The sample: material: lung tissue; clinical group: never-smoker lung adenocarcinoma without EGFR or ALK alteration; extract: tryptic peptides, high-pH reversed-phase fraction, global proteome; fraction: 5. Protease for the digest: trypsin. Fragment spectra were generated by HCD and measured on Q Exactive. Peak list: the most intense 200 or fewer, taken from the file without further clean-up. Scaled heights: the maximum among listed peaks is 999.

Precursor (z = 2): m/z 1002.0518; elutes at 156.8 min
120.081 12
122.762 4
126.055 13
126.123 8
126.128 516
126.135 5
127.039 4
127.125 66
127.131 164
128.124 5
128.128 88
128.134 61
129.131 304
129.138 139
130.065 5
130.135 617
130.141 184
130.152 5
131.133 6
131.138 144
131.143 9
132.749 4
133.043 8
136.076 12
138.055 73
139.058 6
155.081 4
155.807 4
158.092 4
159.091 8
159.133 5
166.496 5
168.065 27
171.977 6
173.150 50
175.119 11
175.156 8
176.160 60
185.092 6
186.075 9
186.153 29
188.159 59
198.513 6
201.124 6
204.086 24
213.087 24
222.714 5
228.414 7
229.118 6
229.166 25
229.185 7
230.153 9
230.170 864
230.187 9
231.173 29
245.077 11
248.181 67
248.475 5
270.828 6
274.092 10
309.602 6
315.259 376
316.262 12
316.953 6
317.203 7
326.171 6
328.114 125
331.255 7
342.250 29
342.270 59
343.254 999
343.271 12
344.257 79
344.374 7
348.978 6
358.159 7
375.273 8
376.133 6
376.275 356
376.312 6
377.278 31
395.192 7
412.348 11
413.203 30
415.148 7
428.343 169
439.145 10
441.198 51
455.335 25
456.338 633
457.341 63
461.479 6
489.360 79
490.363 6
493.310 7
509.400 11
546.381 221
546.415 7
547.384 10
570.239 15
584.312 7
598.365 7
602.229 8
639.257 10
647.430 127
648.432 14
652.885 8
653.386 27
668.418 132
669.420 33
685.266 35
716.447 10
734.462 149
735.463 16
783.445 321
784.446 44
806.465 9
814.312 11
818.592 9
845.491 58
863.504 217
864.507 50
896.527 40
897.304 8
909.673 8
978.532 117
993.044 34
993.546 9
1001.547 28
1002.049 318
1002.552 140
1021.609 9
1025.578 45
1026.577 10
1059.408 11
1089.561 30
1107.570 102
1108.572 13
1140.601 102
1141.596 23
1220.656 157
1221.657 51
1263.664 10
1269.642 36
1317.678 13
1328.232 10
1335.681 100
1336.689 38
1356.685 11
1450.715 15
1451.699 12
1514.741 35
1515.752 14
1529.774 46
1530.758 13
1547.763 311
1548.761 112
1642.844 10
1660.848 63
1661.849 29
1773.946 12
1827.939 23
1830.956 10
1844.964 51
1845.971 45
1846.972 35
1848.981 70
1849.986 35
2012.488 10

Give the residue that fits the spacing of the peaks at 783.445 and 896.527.
Observed difference: 113.082. Matching residue: leucine or isoleucine (L/I). Residue mass: 113.084.

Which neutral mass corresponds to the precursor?
M = (m/z − 1.00728) × 2 = 2002.089 Da.

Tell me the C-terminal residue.
It is lysine (K).

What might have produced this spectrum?
1. (tmt)-LLPDDIEDESTGLK(tmt)	firm, 99%

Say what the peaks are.
126.123 (reporter); 126.128 (reporter); 126.135 (reporter); 127.125 (reporter); 127.131 (reporter); 128.124 (reporter); 128.128 (reporter); 128.134 (reporter); 129.131 (reporter); 129.138 (reporter); 130.135 (reporter); 130.141 (reporter); 131.133 (reporter); 131.138 (reporter); 131.143 (reporter); 185.092 (int(PD-CO)); 201.124 (int(DI-CO)); 213.087 (int(PD)); 229.118 (int(DI)); 230.170 (tag ion); 231.173 (tag ion isotope); 245.077 (int(ED)); 315.259 (a1); 316.262 (a1 isotope); 326.171 (int(LPD)); 328.114 (int(PDD)); 343.254 (b1); 344.257 (b1 isotope); 358.159 (int(DIE)); 376.275 (y1); 377.278 (y1 isotope); 428.343 (a2); 441.198 (int(LPDD)); 456.338 (b2); 457.341 (b2 isotope); 489.360 (y2); 490.363 (y2 isotope); 546.381 (y3); 547.384 (y3 isotope); 570.239 (int(PDDIE)); 647.430 (y4); 648.432 (y4 isotope); 668.418 (b4); 669.420 (b4 isotope); 685.266 (int(PDDIED)); 716.447 (y5-H2O); 734.462 (y5); 735.463 (y5 isotope); 783.445 (b5); 784.446 (b5 isotope); 845.491 (y6-H2O); 863.504 (y6); 864.507 (y6 isotope); 896.527 (b6); 978.532 (y7); 993.044 (prec-H2O++); 993.546 (prec-H2O++ isotope); 1002.049 (prec++); 1002.552 (prec++ isotope); 1025.578 (b7); 1026.577 (b7 isotope); 1089.561 (y8-H2O); 1107.570 (y8); 1108.572 (y8 isotope); 1140.601 (b8); 1141.596 (b8 isotope); 1220.656 (y9); 1221.657 (y9 isotope); 1269.642 (b9); 1317.678 (y10-H2O); 1335.681 (y10); 1336.689 (y10 isotope); 1356.685 (b10); 1450.715 (y11); 1514.741 (b12); 1515.752 (b12 isotope); 1547.763 (y12); 1548.761 (y12 isotope); 1642.844 (y13-H2O); 1660.848 (y13); 1661.849 (y13 isotope)